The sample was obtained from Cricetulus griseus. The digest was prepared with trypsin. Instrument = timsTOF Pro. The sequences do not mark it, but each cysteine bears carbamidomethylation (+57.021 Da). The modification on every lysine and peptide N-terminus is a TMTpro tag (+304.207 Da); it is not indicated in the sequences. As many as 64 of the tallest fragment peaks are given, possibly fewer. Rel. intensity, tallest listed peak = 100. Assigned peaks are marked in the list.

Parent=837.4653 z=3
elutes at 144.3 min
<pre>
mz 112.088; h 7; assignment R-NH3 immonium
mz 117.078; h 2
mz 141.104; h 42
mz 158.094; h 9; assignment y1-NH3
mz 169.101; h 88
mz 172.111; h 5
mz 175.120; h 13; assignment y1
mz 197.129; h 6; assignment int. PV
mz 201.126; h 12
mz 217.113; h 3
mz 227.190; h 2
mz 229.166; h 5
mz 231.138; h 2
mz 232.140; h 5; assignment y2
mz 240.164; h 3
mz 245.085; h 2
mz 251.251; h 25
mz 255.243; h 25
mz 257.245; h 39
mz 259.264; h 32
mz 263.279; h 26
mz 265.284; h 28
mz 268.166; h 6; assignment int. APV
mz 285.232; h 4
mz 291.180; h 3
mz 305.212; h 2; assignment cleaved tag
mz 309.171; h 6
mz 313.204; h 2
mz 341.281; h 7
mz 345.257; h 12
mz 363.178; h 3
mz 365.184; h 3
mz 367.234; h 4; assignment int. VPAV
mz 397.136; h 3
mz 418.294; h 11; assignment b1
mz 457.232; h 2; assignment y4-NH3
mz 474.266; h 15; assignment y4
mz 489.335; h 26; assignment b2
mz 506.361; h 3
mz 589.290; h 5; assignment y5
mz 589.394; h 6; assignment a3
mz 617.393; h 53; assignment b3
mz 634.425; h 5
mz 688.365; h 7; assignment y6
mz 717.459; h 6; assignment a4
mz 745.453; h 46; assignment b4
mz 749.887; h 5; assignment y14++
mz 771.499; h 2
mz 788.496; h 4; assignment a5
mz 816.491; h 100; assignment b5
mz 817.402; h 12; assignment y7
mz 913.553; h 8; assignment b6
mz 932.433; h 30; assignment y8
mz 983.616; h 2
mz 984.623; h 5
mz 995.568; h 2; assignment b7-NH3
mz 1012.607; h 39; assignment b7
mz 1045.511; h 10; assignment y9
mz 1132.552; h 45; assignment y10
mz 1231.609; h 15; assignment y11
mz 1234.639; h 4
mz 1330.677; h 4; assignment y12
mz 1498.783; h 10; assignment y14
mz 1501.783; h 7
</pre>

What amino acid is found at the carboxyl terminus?
R = arginine.

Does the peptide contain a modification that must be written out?
None to report.

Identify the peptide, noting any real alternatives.
LAQQAPVPAVVSIDEVDLEGR (very high)

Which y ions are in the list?
y1, y2, y4, y5, y6, y7, y8, y9, y10, y11, y12 and y14.

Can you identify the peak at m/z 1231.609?
m/z: 1231.609 | Ion: y11 | Description: the last 11 residues (VSIDEVDLEGR), charge 1+

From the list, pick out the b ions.
b1, b2, b3, b4, b5, b6 and b7.